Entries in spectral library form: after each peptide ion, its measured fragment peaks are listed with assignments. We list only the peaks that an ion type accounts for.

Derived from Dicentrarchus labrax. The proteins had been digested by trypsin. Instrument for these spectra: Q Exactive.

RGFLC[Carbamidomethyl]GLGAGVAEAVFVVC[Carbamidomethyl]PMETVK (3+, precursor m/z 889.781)
201.0864:44 int AE; 201.1051:7 int PM-CO; 219.1487:22 int VF-CO; 228.1337:8 int GLG; 229.1001:9 int PM; 247.1434:24 int VF
260.1057:7 int VC[Carbamidomethyl]; 272.1233:26 int AEA; 300.1548:7 int VAE; 346.2112:7 int VFV; 347.2281:22 y3+; 358.1418:21 int PME
389.1295:10 int C[Carbamidomethyl]PM; 459.1888:12 int PMET; 466.7414:9 b9++; 474.2813:8 b4+; 476.2700:15 y4+; 495.2518:33 b10++
518.1722:13 int C[Carbamidomethyl]PME; 544.7858:40 b11++; 558.2567:6 int PMETV; 580.3040:35 b12++; 607.3098:6 y5+; 634.3107:10 b5+
644.8250:45 b13++; 671.3374:6 b14-H2O++; 680.3436:37 b14++; 686.3552:6 y6-H2O+; 691.3338:9 b6+; 704.3625:93 y6+
729.8766:8 b15++; 776.4227:6 a7+; 804.4156:33 b7+; 846.3829:9 y7-H2O+; 847.3703:10 y7-NH3+; 861.4377:21 b8+
864.3923:89 y7+; 904.4802:6 a9+; 932.4744:31 b9+; 963.4610:92 y8+; 989.4956:100 b10+; 1060.5704:19 a11+
1062.5283:54 y9+; 1088.5645:70 b11+; 1159.6013:23 b12+; 1209.5980:84 y10+; 1260.6493:7 a13+; 1288.6436:29 b13+
1308.6663:20 y11+; 1331.6884:9 a14+; 1359.6809:45 b14+; 1379.7035:10 y12+; 1430.7542:19 a15+; 1458.7498:25 b15+
1605.8158:8 b16+
ID confidence: fairly confident, 90%

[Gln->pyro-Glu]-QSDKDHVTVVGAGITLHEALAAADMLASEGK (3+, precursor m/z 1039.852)
267.1077:19 int HE; 315.1659:18 y3-H2O+; 333.1762:24 y3+; 420.2084:78 y4+; 491.2455:60 y5+; 539.2081:25 b5-H2O+
557.2195:44 b5+; 604.3284:20 y6+; 666.2836:20 a6+; 694.2768:44 b6+; 735.3690:49 y7+; 737.3677:18 b15-H2O++
746.3766:14 b15++; 757.3685:31 y15++; 765.3520:23 a7+; 793.3459:81 b7+; 850.3896:19 y8+; 871.4450:22 b17++
876.3812:15 b8-H2O+; 894.3939:16 b8+; 921.4332:40 y9+; 935.9672:48 b18++; 971.4860:40 b19++; 975.4526:17 b9-H2O+
992.4705:81 y10+; 1013.5139:15 y21++; 1014.0210:22 y21++ 13C; 1028.0282:24 b20++; 1028.5275:39 b20++ 13C; 1063.0492:15 y22++
1063.5057:90 y11+; 1092.5309:55 b10+; 1099.0559:21 b22++; 1112.5897:19 y23++; 1163.1121:25 y24++; 1176.5911:50 y12+
1192.0941:25 b24++; 1192.5981:42 a12+; 1220.5867:18 b12+; 1247.6276:100 y13+; 1257.6229:18 b25++; 1277.6116:21 b13+
1349.6733:13 b27++; 1376.6725:73 y14+; 1390.6995:24 b14+; 1473.7296:13 b15-H2O+; 1513.7288:52 y15+; 1586.8149:14 b16-H2O+
1604.8270:42 b16+
ID confidence: confident, 99%

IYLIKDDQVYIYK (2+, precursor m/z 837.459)
129.1023:50 y1-H2O+; 130.0861:21 y1-NH3+; 136.0757:76 imm Y; 147.1125:30 y1+; 199.1801:8 int LI-CO; 227.1752:6 int LI
249.1596:54 a2+; 277.1546:100 b2+; 292.1651:11 y2-H2O+; 310.1762:42 y2+; 359.1548:7 int KDD; 390.2383:29 b3+
423.2609:10 y3+; 586.3250:11 y4+; 928.4757:9 y7+; 1043.5092:28 y8+; 1088.5964:15 b9+; 1171.5939:31 y9+
1284.6825:13 y10+; 1285.6877:15 y10+ 13C
ID confidence: confident, 99%

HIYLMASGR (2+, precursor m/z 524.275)
86.0971:27 imm L/I; 110.0717:82 imm H; 112.0871:5 imm R-NH3; 136.0758:15 imm Y; 141.0659:10 int AS-H2O; 159.0764:12 int AS
175.1191:13 y1+; 223.1554:100 a2+; 251.1501:38 b2+; 390.2100:6 y4+; 396.2026:16 b3-H2O+; 414.2137:6 b3+
521.2498:13 y5+; 634.3331:13 y6+; 797.3978:54 y7+; 910.4769:9 y8+
ID confidence: confident, 99%

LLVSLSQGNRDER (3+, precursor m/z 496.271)
112.0874:4 imm R-NH3; 158.0922:2 y1-NH3+; 159.1129:5 int VS-CO; 173.1286:11 int SL-CO; 175.1190:26 y1+; 185.1650:7 int LV-CO
187.1078:5 int VS; 199.1805:82 a2+; 201.1237:6 int SL; 213.1598:3 int LV; 216.0979:2 int SQ; 227.1753:35 b2+
286.1512:4 y2-H2O+; 287.1349:4 y2-NH3+; 304.1615:100 y2+; 419.1888:2 y3+; 481.2259:4 y8++; 537.7661:6 y9++
572.7729:3 y10-NH3++; 581.2842:31 y10++; 621.8135:5 y11-H2O++; 630.8181:62 y11++; 687.3598:14 y12++; 729.3270:8 y6-NH3+
857.3843:3 y7-NH3+; 944.4177:11 y8-NH3+; 1057.5040:2 y9-NH3+; 1058.5153:3 y9-NH3+ 13C; 1144.5303:3 y10-NH3+
ID confidence: confident, 99%